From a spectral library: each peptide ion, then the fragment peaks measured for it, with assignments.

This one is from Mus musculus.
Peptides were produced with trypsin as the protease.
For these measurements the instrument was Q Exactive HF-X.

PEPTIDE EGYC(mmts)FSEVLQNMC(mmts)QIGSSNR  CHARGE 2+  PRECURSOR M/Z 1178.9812
1. 121.333:7
2. 122.010:15
3. 136.075:48 = imm. Y
4. 168.033:9
5. 175.119:17 = y(1)
6. 213.610:15
7. 272.135:7 = y(2)-NH3
8. 289.119:11
9. 304.129:10
10. 313.067:7 = YC(mmts) internal
11. 316.151:12 = SEV internal
12. 332.124:11 = b(3)-H2O
13. 350.135:27 = b(3)
14. 376.195:15 = y(3)
15. 384.104:8 = C(mmts)FS internal
16. 452.185:8
17. 453.126:12
18. 463.227:18 = y(4)
19. 481.121:22 = b(4)-H2O
20. 499.131:10 = b(4)
21. 520.247:100 = y(5)
22. 628.189:24 = b(5)-H2O
23. 633.331:28 = y(6)
24. 761.390:14 = y(7)
25. 910.388:33 = y(8)
26. 937.889:7
27. 1041.427:31 = y(9)
28. 1054.668:10
29. 1072.677:11
30. 1090.693:12
31. 1126.485:8
32. 1155.474:73 = y(10)
33. 1283.523:70 = y(11)
34. 1379.566:8
35. 1396.613:93 = y(12)
36. 1495.683:34 = y(13)
37. 1624.732:10 = y(14)
38. 1711.760:32 = y(15)
39. 1765.999:8
40. 2394.418:10
Match confidence: 99%